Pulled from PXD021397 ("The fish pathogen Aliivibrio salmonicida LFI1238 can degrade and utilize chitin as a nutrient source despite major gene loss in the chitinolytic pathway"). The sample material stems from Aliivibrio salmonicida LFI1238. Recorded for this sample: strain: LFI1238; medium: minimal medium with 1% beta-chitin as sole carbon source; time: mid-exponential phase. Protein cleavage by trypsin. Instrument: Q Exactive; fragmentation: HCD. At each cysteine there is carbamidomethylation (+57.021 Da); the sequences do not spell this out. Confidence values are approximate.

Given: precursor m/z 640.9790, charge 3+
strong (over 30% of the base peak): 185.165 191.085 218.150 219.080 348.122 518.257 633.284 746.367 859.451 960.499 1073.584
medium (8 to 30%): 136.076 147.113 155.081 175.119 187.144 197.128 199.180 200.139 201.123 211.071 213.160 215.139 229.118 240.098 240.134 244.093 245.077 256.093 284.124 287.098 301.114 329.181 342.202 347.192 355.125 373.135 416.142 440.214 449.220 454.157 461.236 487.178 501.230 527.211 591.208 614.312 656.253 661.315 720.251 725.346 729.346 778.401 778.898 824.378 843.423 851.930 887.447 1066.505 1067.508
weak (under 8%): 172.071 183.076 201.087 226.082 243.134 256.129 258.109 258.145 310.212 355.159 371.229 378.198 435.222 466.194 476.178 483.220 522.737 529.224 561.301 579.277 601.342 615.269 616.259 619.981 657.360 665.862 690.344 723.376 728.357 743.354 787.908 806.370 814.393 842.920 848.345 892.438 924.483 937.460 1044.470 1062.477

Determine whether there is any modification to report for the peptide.
Yes, the peptide is modified: oxidation on M1.

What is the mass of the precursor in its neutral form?
By the relation M = (m/z − 1.00728) × 3, M is 1919.915 Da.

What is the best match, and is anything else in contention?
M[Oxidation]AEQDEKLTLLDGNEAK, probability 99%

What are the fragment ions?
y1	147.113
b2-CH4SO	155.081
internal-GN	172.071
internal-AE-H2O	183.076
internal-LT-CO	187.144
a2	191.085
internal-LT-H2O	197.128
y2-H2O	200.139
internal-AE	201.087
y2-NH3	201.123
internal-LT	215.139
y2	218.150
b2	219.080
internal-LD	229.118
internal-EQ-H2O	240.098
internal-EK-H2O	240.134
internal-QD	244.093
internal-DE	245.077
internal-EQ	258.109
internal-EK	258.145
b3-CH4SO	284.124
internal-DGN	287.098
internal-GNE	301.114
y3-H2O	329.181
y3	347.192
b3	348.122
internal-EQD-H2O	355.125
internal-EKL	371.229
internal-EQD	373.135
internal-DGNE	416.142
y4	461.236
b4	476.178
y5-NH3	501.230
y5	518.257
b9-H2O++	522.737
b5-CH4SO	527.211
b10-H2O++	579.277
b5	591.208
y11++	601.342
y6-H2O	615.269
y6-NH3	616.259
y6	633.284
b6-CH4SO	656.253
y12++	665.862
b6	720.251
y13++	723.376
y7-H2O	728.357
y7-NH3	729.346
y7	746.367
y14-H2O++	778.401
y14-NH3++	778.898
y15-H2O++	842.920
y15-H2O++ 13C	843.423
b7	848.345
y15++	851.930
y8	859.451
y16++	887.447
y9	960.499
b9-H2O	1044.470
b9	1062.477
y10	1073.584
Probable second peptide in the scan: IVEIYGPESSGK, 2+, precursor 639.83. Ions: b2 213.160, b3 342.202, y4 378.198, y7 661.315, y8 824.378, y9 937.460, y10 1066.505